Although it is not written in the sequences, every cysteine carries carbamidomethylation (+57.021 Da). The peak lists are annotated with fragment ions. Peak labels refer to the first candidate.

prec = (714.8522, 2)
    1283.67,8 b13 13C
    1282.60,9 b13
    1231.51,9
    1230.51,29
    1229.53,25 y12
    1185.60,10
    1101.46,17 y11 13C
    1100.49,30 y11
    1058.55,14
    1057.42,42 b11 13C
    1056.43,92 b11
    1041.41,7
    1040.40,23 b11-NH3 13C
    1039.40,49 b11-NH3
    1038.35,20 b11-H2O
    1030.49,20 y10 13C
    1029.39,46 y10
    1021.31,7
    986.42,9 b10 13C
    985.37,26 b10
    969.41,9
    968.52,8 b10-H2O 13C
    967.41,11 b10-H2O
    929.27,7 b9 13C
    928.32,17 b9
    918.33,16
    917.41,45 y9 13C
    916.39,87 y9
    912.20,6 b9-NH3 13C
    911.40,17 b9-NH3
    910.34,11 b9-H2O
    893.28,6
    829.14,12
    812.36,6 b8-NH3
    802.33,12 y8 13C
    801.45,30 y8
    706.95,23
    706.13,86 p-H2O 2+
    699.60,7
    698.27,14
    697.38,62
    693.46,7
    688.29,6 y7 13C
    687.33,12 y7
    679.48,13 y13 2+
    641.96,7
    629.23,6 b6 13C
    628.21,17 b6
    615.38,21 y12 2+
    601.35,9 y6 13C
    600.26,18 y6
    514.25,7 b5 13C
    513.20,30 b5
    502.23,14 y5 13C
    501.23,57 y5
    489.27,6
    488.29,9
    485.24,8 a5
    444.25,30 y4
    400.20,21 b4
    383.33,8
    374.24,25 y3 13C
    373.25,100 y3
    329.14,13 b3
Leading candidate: AQEAIDNSVGAPEK 99%
Mods: none | Formula: C59H97N17O24 | Calculated mass: 1427.6892 Da | Precursor error: +0.4 ppm | Intensity explained: 82% | Neutral mass: 1427.690 Da

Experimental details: Taxonomy: Magallana gigas. The sample: material: gill mitochondria; extract: phosphoprotein-enriched mitochondrial proteins. The digest was prepared with trypsin. Expect fragment mass errors of up to 0.5 m/z.